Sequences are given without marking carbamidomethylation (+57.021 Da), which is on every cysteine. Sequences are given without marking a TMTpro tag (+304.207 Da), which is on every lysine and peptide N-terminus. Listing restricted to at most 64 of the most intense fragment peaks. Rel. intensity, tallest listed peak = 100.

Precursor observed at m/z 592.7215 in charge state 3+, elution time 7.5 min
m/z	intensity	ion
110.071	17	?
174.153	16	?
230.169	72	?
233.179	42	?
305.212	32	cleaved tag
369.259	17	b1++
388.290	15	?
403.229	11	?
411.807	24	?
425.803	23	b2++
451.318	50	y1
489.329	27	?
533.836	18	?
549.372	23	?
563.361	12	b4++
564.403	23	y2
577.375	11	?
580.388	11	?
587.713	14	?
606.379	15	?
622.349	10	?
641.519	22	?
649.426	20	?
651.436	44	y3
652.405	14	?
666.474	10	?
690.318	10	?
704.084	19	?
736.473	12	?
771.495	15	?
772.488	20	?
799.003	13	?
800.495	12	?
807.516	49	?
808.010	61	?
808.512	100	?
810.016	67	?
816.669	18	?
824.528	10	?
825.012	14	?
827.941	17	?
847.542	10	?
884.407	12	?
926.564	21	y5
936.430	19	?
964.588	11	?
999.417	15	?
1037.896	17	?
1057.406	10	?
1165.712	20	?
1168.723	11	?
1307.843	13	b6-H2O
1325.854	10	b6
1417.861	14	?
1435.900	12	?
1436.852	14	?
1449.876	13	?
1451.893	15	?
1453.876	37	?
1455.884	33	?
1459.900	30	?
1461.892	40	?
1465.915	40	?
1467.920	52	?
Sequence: KLQFSLK 90%
Elemental formula: C65[13C]21H145N13[15N]6O19
Calculated monoisotopic mass: 1775.1491 Da
Matched intensity: 16%
Protein match: Transcription factor BTF3 (BTF3, P20290)
Residues: 87-93
Measured neutral mass: 1775.143 Da
Order not shown by the fragments: Q3-F4

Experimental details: Source species: Homo sapiens. Protein digestion was performed with trypsin. MS instrument: Orbitrap Astral | fragmentation: HCD.